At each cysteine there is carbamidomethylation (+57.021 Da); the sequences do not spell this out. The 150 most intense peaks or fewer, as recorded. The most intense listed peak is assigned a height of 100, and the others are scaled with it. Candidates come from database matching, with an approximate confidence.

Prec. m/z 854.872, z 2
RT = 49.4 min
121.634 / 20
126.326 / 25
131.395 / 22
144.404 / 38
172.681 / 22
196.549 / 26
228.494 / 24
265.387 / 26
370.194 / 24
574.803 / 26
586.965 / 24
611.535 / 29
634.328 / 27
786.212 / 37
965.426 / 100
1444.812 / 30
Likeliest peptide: AGNDGESIGNCPFSQR
Assignment confidence: uncertain
Annotation: 634.328 [y5] | 965.426 [y8]

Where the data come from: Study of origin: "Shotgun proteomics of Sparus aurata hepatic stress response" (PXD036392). Derived from Sparus aurata. Sample conditions: material: liver; trial: overcrowding; time: 54 days. The enzyme used for digestion was trypsin. Instrument of acquisition: Q Exactive.